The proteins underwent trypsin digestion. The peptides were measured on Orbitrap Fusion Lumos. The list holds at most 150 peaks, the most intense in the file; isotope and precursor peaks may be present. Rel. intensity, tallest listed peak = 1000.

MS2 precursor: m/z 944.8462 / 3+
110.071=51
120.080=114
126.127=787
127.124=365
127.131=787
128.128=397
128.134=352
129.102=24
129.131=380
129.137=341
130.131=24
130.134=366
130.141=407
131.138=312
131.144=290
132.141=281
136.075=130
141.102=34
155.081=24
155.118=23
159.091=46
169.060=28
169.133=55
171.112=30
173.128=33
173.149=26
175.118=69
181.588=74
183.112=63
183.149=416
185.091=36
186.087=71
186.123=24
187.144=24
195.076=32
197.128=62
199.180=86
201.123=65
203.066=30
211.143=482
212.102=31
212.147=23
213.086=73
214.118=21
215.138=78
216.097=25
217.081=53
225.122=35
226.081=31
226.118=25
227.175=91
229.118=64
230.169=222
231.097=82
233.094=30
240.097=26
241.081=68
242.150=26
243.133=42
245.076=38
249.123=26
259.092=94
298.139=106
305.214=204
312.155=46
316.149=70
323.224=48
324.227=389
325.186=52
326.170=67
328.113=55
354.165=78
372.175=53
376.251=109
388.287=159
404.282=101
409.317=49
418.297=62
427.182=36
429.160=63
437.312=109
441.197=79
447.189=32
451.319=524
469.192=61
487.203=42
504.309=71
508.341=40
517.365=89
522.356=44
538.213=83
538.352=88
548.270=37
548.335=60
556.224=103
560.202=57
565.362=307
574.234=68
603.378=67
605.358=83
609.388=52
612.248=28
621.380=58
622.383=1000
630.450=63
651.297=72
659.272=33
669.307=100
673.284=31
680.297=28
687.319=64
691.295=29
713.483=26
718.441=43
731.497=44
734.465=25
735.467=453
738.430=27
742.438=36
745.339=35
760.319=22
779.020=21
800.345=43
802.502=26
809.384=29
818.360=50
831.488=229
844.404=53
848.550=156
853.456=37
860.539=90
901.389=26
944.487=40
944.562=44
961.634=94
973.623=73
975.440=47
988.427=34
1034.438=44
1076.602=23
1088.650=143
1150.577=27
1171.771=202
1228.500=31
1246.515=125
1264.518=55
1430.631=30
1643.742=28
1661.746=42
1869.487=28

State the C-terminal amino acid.
Lysine (K)

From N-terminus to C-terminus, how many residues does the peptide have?
The peptide has 23 residues.

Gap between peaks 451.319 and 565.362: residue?
The gap is 114.043, which matches asparagine (N), residue mass 114.043.

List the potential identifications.
1. EELDSLMTDETIANVPILILGNK[TMTpro] (high, 99%)

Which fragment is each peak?
  126.127 tag reporter
  127.124 tag reporter
  127.131 tag reporter
  128.128 tag reporter
  128.134 tag reporter
  129.131 tag reporter
  129.137 tag reporter
  130.131 tag reporter
  130.134 tag reporter
  130.141 tag reporter
  131.138 tag reporter
  131.144 tag reporter
  132.141 tag reporter
  231.097 a2
  241.081 b2-H2O
  259.092 b2
  298.139 internal-LDS-H2O
  305.214 whole tag
  316.149 internal-LDS
  324.227 internal-PIL
  354.165 b3-H2O
  372.175 b3
  437.312 internal-PILI
  447.189 internal-DSLM
  451.319 y1
  469.192 b4-H2O
  487.203 b4
  548.335 y2-NH3
  556.224 b5-H2O
  565.362 y2
  574.234 b5
  605.358 y3-NH3
  622.383 y3
  669.307 b6-H2O
  687.319 b6
  718.441 y4-NH3
  735.467 y4
  800.345 b7-H2O
  818.360 b7
  848.550 y5
  901.389 b8-H2O
  961.634 y6
  1034.438 b9
  1171.771 y8
  1246.515 b11-H2O
  1264.518 b11
  1430.631 b13-H2O
  1643.742 b15-H2O
  1661.746 b15

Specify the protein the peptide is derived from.
Small COPII coat GTPase SAR1B (Sar1b, Q9CQC9), residues 113 to 135.

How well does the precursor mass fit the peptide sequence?
Calculated m/z 944.8460 implies an error of +0.2 ppm.

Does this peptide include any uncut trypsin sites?
There are none.